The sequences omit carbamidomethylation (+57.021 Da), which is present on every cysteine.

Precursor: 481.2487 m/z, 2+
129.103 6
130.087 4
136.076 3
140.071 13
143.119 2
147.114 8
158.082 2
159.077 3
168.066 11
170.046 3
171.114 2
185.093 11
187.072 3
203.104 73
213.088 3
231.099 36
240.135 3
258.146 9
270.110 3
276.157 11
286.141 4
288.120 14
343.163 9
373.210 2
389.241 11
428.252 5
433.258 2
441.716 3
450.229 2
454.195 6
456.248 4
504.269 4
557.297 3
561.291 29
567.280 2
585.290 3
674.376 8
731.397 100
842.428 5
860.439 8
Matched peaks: 147.114 = y1, 276.157 = y2, 389.241 = y3, 504.269 = y4, 561.291 = y5, 674.376 = y6, 731.397 = y7, 860.439 = y8, 231.099 = b2, 288.120 = b3, 129.103 = y1-H2O, 130.087 = y1-NH3, 258.146 = y2-H2O, 842.428 = y8-H2O, 213.088 = b2-H2O, 270.110 = b3-H2O, 203.104 = a2, 143.119 = int(GL-CO), 159.077 = int(EG-CO), 171.114 = int(GL), 187.072 = int(EG), 286.141 = int(LGD), 343.163 = int(GLGD)
Leading candidate: TEGLGDIEK (99%)
Calculated monoisotopic mass: 960.4764 Da
Matched intensity: 82%
From protein: Guanylate-binding protein 2 (GBP2, P32456)
Protein's organism: Homo sapiens
Observed mass: 960.483 Da
Residues whose order the peaks leave open: none

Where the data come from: Sample organism: Homo sapiens. Peptides were fragmented with HCD.